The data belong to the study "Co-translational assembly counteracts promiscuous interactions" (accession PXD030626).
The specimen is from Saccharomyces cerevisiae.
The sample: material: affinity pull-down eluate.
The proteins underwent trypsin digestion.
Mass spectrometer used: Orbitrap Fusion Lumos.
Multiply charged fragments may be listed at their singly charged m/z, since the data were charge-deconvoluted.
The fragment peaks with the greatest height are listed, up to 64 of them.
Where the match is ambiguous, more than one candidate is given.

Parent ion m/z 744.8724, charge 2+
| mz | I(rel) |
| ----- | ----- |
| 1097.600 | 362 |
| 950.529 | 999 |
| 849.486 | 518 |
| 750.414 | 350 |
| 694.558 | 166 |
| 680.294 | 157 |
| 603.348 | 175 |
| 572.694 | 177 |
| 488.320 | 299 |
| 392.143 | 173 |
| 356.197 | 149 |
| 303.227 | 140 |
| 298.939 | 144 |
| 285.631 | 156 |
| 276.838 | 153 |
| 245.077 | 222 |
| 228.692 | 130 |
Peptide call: EDFFTVFDSLLR (confidence 99%)
PTMs: none
Formula: C70H101N15O21
Precursor mass error: +0.4 ppm
Protein match: Poly(A) polymerase (PAP1, P29468)
Observed mass: 1487.730 Da
Residues whose order the peaks leave open: E1-D2, S9-R12
Peaks accounted for:
245.077	b2+
392.143	b3+
488.320	y4+
603.348	y5+
750.414	y6+
849.486	y7+
950.529	y8+
1097.600	y9+